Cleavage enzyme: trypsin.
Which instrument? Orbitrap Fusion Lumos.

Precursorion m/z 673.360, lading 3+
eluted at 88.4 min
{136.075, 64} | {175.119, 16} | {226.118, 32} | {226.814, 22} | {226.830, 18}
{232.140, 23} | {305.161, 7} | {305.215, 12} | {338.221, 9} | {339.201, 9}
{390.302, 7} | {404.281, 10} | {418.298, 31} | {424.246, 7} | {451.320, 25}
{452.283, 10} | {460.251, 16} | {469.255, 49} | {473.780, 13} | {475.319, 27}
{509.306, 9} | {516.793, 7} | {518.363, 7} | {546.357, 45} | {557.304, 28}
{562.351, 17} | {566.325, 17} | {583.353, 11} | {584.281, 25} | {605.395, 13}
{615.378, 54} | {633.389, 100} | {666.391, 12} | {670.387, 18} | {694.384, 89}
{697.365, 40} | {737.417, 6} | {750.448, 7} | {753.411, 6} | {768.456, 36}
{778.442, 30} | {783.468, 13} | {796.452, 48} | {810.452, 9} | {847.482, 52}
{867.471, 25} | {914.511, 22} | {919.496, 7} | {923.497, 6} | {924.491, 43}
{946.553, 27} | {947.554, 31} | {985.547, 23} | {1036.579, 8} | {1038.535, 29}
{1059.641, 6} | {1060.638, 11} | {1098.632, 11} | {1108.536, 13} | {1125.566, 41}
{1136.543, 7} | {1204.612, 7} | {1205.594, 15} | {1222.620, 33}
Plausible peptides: {"(tmtpro)-LGASYPSNGGIIDFFR": "99%"}
Modified residues: a TMTpro tag on the N-terminus | Matched intensity: 56% | Bonds covered: 14 of 15 | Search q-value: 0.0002 | Precursor neutral mass: 2017.058 Da
Peak identities:
{136.075, 64} immonium Y | {175.119, 16} y1 | {226.118, 32} n/a | {226.814, 22} n/a | {226.830, 18} n/a
{232.140, 23} n/a | {305.161, 7} y2-NH3 | {305.215, 12} intact tag | {338.221, 9} n/a | {339.201, 9} n/a
{390.302, 7} a1 | {404.281, 10} n/a | {418.298, 31} b1 | {424.246, 7} n/a | {451.320, 25} n/a
{452.283, 10} n/a | {460.251, 16} n/a | {469.255, 49} y3 | {473.780, 13} n/a | {475.319, 27} b2
{509.306, 9} n/a | {516.793, 7} n/a | {518.363, 7} a3 | {546.357, 45} b3 | {557.304, 28} n/a
{562.351, 17} n/a | {566.325, 17} n/a | {583.353, 11} n/a | {584.281, 25} y4 | {605.395, 13} a4
{615.378, 54} b4-H2O | {633.389, 100} b4 | {666.391, 12} n/a | {670.387, 18} n/a | {694.384, 89} n/a
{697.365, 40} y5 | {737.417, 6} n/a | {750.448, 7} n/a | {753.411, 6} n/a | {768.456, 36} a5
{778.442, 30} b5-H2O | {783.468, 13} n/a | {796.452, 48} b5 | {810.452, 9} y6 | {847.482, 52} n/a
{867.471, 25} y7 | {914.511, 22} n/a | {919.496, 7} n/a | {923.497, 6} n/a | {924.491, 43} y8
{946.553, 27} n/a | {947.554, 31} n/a | {985.547, 23} n/a | {1036.579, 8} n/a | {1038.535, 29} y9
{1059.641, 6} n/a | {1060.638, 11} n/a | {1098.632, 11} n/a | {1108.536, 13} y10-NH3 | {1125.566, 41} y10
{1136.543, 7} n/a | {1204.612, 7} y11-H2O | {1205.594, 15} y11-NH3 | {1222.620, 33} y11